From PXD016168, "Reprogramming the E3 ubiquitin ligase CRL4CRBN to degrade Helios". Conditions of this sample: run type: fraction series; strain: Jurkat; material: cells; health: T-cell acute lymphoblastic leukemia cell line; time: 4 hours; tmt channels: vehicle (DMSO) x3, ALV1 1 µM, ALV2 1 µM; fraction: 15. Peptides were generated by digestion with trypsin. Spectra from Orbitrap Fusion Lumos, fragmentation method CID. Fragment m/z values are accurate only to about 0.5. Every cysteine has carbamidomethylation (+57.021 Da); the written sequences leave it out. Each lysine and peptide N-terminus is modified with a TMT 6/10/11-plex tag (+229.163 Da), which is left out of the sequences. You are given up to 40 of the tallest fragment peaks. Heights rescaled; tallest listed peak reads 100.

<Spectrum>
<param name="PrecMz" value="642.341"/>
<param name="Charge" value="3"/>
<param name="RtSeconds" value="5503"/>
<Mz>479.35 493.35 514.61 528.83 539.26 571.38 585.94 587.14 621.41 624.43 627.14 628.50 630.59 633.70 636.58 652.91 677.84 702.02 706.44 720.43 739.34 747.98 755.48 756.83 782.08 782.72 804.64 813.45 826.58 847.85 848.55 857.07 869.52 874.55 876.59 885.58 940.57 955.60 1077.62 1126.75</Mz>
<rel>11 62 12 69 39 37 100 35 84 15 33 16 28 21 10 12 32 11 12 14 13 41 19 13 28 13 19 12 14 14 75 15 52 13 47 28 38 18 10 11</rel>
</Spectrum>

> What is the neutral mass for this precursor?
1924.001 Da, the result of (m/z minus 1.00728) times 3.

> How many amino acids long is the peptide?
Residues: 16.

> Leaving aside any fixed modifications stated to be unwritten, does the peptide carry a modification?
No.

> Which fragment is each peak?
571.38 [y6], 755.48 [y8 +LA], 869.52 [y9 +N], 940.57 [y10 +A], 1077.62 [y11 +H], 539.26 [y11++], 652.91 [y13++ +VQ], 621.41 [b3 +IYD], 720.43 [b4 +V], 848.55 [b5 +Q], 493.35 [b6++ +H], 528.83 [b7++ +A], 585.94 [b8++ +N], 677.84 [b10++ +LA], 706.44 [b11++ +G], 756.83 [b12++ +T], 813.45 [b13++ +L], 857.07 [b14++ +S], 885.58 [b15++ +G], 624.43 [y7-H2O], 747.98 [b12-H2O++], 804.64 [b13-H2O++], 876.59 [b15-H2O++], 636.58 [prec-H2O+++]

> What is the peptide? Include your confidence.
IYDVQHANLAGTLSGH
Probability correct: 99%
Alternative assignments: none